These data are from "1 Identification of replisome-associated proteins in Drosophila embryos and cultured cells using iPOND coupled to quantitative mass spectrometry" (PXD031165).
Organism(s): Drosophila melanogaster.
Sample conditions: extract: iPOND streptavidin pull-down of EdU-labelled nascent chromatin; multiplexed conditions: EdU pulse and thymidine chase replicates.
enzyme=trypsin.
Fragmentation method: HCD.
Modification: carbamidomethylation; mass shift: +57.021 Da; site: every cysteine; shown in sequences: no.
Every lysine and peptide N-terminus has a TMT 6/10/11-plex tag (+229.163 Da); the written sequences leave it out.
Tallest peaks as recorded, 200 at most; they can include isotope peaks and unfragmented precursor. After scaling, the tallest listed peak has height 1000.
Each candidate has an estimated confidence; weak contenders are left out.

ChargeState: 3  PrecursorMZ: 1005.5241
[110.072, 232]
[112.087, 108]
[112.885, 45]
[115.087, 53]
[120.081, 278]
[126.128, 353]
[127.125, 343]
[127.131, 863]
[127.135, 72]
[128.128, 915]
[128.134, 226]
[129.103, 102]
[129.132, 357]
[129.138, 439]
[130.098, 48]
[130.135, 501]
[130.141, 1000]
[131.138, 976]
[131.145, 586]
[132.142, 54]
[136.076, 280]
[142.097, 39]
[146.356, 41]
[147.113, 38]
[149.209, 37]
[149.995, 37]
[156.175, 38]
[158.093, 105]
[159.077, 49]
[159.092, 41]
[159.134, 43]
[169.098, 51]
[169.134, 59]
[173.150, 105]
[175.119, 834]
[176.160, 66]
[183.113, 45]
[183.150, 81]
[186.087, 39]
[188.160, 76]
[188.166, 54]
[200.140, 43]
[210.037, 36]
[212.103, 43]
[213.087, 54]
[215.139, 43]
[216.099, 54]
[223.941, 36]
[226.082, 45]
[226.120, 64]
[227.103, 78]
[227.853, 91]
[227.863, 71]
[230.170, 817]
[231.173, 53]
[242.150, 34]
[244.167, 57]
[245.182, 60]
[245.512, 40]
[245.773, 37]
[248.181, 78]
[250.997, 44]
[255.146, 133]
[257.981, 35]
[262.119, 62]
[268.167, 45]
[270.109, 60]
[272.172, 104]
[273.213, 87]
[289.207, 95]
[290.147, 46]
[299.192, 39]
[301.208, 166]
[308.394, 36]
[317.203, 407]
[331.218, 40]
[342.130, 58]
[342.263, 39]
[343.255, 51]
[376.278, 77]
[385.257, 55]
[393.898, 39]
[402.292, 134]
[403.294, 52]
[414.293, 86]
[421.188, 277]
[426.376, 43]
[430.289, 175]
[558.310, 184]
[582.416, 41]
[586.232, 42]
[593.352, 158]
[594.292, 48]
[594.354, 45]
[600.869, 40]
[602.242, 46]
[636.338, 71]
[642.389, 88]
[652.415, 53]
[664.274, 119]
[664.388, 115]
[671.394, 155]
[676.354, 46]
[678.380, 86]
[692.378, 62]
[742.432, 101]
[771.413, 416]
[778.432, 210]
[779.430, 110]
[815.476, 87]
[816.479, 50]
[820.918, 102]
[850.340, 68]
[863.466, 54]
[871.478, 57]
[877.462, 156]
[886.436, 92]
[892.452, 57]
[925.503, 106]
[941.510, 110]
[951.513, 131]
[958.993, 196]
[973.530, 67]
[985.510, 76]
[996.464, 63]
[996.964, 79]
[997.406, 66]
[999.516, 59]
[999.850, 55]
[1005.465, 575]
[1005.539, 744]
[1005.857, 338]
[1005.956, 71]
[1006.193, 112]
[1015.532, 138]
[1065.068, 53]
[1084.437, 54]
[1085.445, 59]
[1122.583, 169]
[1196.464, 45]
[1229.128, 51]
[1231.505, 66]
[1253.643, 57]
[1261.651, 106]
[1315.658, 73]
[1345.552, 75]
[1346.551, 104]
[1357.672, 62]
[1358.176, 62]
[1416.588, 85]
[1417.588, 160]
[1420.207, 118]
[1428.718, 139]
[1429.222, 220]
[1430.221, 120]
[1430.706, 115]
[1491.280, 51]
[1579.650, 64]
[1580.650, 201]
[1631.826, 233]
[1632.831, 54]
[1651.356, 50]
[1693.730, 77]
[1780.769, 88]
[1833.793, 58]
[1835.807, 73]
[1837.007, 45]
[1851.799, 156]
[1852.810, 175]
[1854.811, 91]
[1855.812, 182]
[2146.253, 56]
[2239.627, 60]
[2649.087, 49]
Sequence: AQEIAQ(+0.98)ENRLPCIYLVDSGGANLPR
Chance of being right: 80%
Competing matches: AQEIAQEN(+0.98)RLPCIYLVDSGGANLPR [10%]
The site of the modification is ambiguous.
Source protein: Probable methylcrotonoyl-CoA carboxylase beta chain, mitochondrial (Mccc2, Q9V9A7)
Protein positions: 155-179
Organism: Drosophila melanogaster
Precursor neutral mass: 3013.550 Da
Annotation, taking the likeliest candidate:
  112.087 immonium R-NH3
  126.128 tag reporter
  127.125 tag reporter
  127.131 tag reporter
  127.135 tag reporter
  128.128 tag reporter
  128.134 tag reporter
  129.132 tag reporter
  129.138 tag reporter
  130.135 tag reporter
  130.141 tag reporter
  131.138 tag reporter
  131.145 tag reporter
  132.142 tag reporter 13C
  136.076 immonium Y
  158.093 y1-NH3
  175.119 y1
  186.087 internal-GGA
  230.170 tag ion
  231.173 tag ion 13C
  255.146 y2-NH3
  272.172 y2
  273.213 a1
  301.208 b1
  385.257 y3
  558.310 b3
  671.394 b4
  692.378 b10++
  742.432 b5
  771.413 y8
  820.918 b12++
  871.478 b6
  877.462 b13++
  886.436 y9
  958.993 b14++
  985.510 y10
  999.516 precursor-H2O+++
  999.850 precursor-H2O+++ 13C
  1015.532 b15++
  1065.068 b16++
  1122.583 b17++
  1229.128 y22++
  1253.643 b9-NH3
  1261.651 y12
  1315.658 b22++
  1631.826 y15
  1632.831 y15 13C